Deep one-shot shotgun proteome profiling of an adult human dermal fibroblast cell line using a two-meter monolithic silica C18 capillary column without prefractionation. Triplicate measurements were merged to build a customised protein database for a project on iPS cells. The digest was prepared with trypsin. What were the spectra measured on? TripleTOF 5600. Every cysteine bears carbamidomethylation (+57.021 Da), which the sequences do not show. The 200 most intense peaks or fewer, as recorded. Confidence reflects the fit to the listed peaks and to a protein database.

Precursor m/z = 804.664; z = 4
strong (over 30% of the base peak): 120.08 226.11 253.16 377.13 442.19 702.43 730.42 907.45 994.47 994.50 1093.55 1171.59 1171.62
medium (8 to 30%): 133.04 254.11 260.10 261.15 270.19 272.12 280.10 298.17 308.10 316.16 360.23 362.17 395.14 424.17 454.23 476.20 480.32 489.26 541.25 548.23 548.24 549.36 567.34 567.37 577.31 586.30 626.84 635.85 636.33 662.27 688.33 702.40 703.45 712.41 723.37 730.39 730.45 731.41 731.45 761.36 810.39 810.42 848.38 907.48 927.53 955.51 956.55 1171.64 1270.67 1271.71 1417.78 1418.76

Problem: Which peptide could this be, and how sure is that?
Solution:
1) LRPLSYPQTDVFLVCFSVVSPSSFENVK (confidence 0.99)

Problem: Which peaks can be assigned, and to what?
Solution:
y3 +NVK	360.23
y4 +E	489.26
y5 +F	636.33
y6 +S	723.37
y7 +S	810.39
y8 +P	907.45
y8 2+	454.23
y9 +S	994.47
y10 +V	1093.55
b2 +LR	270.19
b4 +PL	480.32
b5 +S	567.37
b6 +Y	730.42
b8 +PQ	955.51
b10 +TD	1171.62
b10 2+	586.30
b11 +V	1270.67
b11 2+	635.85
b2-NH3	253.16
b5-H2O	549.36
b6-H2O	712.41
b10-H2O 2+	577.31
b11-H2O 2+	626.84
a6	702.43
internal-SPS	272.12
internal-DVF	362.17
internal-CFS-H2O	377.13
internal-CFS	395.14
internal-PQTD	442.19
internal-PSSFE	548.23
internal-PSSFEN	662.27
internal-PQTDVF	688.33

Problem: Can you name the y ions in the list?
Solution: y3, y4, y5, y6, y7, y8, y9 and y10.

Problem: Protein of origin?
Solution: Cell division control protein 42 homolog (CDC42, P60953), residues 67 to 94.